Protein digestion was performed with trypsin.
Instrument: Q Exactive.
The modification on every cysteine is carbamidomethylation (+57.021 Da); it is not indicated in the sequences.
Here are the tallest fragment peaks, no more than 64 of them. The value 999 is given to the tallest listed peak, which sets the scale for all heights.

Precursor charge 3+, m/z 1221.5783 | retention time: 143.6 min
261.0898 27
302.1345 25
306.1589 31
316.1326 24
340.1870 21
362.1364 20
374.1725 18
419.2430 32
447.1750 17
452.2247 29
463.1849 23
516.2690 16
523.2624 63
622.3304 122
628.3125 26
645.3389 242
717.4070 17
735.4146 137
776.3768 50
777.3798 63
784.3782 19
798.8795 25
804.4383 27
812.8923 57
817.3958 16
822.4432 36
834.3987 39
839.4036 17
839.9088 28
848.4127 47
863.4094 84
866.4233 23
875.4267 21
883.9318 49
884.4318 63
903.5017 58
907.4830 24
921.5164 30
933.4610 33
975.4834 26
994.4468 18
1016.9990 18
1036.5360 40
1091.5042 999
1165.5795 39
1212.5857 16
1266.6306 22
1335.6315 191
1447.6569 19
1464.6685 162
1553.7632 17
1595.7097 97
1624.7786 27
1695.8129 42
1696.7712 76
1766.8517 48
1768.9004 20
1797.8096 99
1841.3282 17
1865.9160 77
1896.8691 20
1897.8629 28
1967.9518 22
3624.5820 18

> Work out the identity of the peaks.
{"y2": 306.1589, "y3": 419.2430, "y5": 645.3389, "y6": 776.3768, "y7": 863.4094, "y8": 994.4468, "y9": 1091.5042, "y11": 1335.6315, "y12": 1464.6685, "y13": 1595.7097, "y14": 1696.7712, "y15": 1797.8096, "y16": 1896.8691, "b4": 452.2247, "b5": 523.2624, "b6": 622.3304, "b7": 735.4146, "b8": 822.4432, "b9": 921.5164, "b10": 1036.5360, "b11": 1165.5795, "b12": 1266.6306, "b15^2+": 777.3798, "b16": 1624.7786, "b16^2+": 812.8923, "b17": 1695.8129, "b17^2+": 848.4127, "b18": 1766.8517, "b18^2+": 883.9318, "b19": 1865.9160, "b19^2+": 933.4610, "y5-17": 628.3125, "y12-17": 1447.6569, "b7-18": 717.4070, "b8-18": 804.4383, "b9-18": 903.5017, "b17-18^2+": 839.4036, "b17-17^2+": 839.9088, "b18-17^2+": 875.4267, "b20-17^2+": 975.4834, "b24-17^2+": 1212.5857, "internal ME": 261.0898, "internal SVD": 302.1345, "internal PMS": 316.1326, "internal PEI": 340.1870, "internal TME": 362.1364, "internal MEI": 374.1725, "internal MPMS": 447.1750, "internal TTME": 463.1849, "b18^2+ isotope": 884.4318, "y16 isotope": 1897.8629}

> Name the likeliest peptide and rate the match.
VSHQAVLSVDETGTEAAAVTTMEIMPMSMPEIMR
Estimated probability: 99%